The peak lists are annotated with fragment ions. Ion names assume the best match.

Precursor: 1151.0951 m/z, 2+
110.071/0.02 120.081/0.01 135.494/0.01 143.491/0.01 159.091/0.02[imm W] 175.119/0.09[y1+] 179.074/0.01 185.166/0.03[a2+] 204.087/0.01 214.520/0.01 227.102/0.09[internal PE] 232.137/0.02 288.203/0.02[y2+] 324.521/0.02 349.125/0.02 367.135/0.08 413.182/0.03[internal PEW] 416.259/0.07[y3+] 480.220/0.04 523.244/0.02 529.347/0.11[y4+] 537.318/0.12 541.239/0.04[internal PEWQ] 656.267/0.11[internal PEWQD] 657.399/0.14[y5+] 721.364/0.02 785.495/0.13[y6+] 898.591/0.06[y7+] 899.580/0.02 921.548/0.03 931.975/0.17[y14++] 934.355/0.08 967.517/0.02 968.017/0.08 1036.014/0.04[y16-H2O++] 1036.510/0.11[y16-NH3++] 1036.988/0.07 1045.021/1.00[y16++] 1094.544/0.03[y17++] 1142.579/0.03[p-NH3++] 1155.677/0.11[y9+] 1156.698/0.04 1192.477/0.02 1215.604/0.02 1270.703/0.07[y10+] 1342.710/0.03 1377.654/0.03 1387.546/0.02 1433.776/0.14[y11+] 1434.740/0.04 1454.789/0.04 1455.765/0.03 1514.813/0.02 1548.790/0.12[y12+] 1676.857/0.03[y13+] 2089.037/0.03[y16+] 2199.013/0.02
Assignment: IVPEWQDYDQEIKQLQIR
Reliability: confident, 99%
PTMs: none
Monoisotopic mass: 2300.1801 Da
Protein: UDP-glucose:glycoprotein glucosyltransferase 1 (UGGT1, Q9NYU2)
Protein positions: 1509-1526

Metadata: Taxonomy: Homo sapiens. The peptides result from digestion with trypsin. Fragmentation was done with HCD.